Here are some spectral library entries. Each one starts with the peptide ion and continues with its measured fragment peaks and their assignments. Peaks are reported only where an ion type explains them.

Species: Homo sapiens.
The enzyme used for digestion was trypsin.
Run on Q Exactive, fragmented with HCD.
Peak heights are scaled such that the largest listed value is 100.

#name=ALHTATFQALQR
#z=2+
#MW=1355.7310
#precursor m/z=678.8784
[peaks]
157.135 10 = a2, 175.120 21 = y1, 185.129 4 = b2, 239.115 23 = int HT, 251.152 10 = int LH, 303.179 4 = y2,
304.179 16 = b3-H2O, 310.151 3 = int HTA, 322.189 46 = b3, 405.230 5 = b4-H2O, 416.264 3 = y3, 423.239 14 = b4,
476.268 8 = b5-H2O, 487.304 6 = y4, 494.274 5 = b5, 577.308 4 = b6-H2O, 577.811 64 = y10-H2O 2+, 586.816 44 = y10 2+,
595.319 3 = b6, 615.367 8 = y5, 634.354 5 = y11-H2O 2+, 643.351 3 = y11 2+, 669.872 24 = parent-H2O 2+, 762.432 17 = y6,
863.480 39 = y7, 934.517 67 = y8, 941.496 4 = b9, 1017.554 9 = y9-H2O, 1035.565 100 = y9, 1155.603 3 = y10-NH3,
1172.623 9 = y10
Confidence: 99%